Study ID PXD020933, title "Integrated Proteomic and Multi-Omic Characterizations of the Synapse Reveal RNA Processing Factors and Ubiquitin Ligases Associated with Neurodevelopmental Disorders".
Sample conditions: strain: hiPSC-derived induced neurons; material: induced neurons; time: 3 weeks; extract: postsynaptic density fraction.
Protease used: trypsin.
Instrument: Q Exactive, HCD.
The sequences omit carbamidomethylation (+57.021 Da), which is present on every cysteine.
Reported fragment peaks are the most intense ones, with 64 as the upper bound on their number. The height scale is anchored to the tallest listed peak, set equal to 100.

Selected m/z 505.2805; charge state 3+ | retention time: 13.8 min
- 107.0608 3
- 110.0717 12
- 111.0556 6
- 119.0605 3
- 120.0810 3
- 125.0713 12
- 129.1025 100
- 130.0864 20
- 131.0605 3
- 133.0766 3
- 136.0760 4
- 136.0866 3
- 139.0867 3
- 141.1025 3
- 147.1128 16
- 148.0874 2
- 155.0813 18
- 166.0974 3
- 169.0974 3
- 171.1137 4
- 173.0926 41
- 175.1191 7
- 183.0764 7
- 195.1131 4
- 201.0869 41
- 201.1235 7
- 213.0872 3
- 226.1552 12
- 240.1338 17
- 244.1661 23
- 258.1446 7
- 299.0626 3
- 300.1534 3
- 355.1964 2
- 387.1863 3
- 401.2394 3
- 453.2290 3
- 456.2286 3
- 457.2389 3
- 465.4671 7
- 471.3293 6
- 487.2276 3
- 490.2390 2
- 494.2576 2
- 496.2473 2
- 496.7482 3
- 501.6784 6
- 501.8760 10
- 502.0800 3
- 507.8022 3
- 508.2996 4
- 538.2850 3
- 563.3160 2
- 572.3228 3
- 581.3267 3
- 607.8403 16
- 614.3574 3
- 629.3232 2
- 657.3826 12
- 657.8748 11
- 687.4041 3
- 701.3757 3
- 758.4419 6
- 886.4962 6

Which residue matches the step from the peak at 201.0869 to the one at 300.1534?
Measured gap 99.0665 versus residue mass 99.0684: a match to valine (V).

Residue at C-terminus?
Lysine, written K.

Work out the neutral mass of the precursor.
Applying (m/z − 1.00728) × 3 yields 1512.820 Da.

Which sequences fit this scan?
AEVAEKQATDVKPK (confident, 99%)

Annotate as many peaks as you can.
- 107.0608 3 ?
- 110.0717 12 ?
- 111.0556 6 ?
- 119.0605 3 ?
- 120.0810 3 ?
- 125.0713 12 ?
- 129.1025 100 y(1)-H2O
- 130.0864 20 y(1)-NH3
- 131.0605 3 ?
- 133.0766 3 ?
- 136.0760 4 ?
- 136.0866 3 ?
- 139.0867 3 ?
- 141.1025 3 ?
- 147.1128 16 y(1)
- 148.0874 2 ?
- 155.0813 18 ?
- 166.0974 3 ?
- 169.0974 3 ?
- 171.1137 4 ?
- 173.0926 41 a(2)
- 175.1191 7 ?
- 183.0764 7 b(2)-H2O
- 195.1131 4 ?
- 201.0869 41 b(2)
- 201.1235 7 ?
- 213.0872 3 ?
- 226.1552 12 y(2)-H2O
- 240.1338 17 ?
- 244.1661 23 y(2)
- 258.1446 7 ?
- 299.0626 3 ?
- 300.1534 3 b(3)
- 355.1964 2 ?
- 387.1863 3 internal ATDV
- 401.2394 3 ?
- 453.2290 3 ?
- 456.2286 3 b(9)-NH3++
- 457.2389 3 internal AEKQ
- 465.4671 7 ?
- 471.3293 6 y(4)
- 487.2276 3 ?
- 490.2390 2 ?
- 494.2576 2 ?
- 496.2473 2 ?
- 496.7482 3 ?
- 501.6784 6 ?
- 501.8760 10 ?
- 502.0800 3 ?
- 507.8022 3 y(9)++
- 508.2996 4 ?
- 538.2850 3 ?
- 563.3160 2 y(10)-H2O++
- 572.3228 3 y(10)++
- 581.3267 3 ?
- 607.8403 16 y(11)++
- 614.3574 3 ?
- 629.3232 2 ?
- 657.3826 12 ?
- 657.8748 11 ?
- 687.4041 3 y(6)
- 701.3757 3 ?
- 758.4419 6 y(7)
- 886.4962 6 y(8)

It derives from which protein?
Microtubule-associated protein 1B (MAP1B, P46821, Homo sapiens), residues 618 to 631.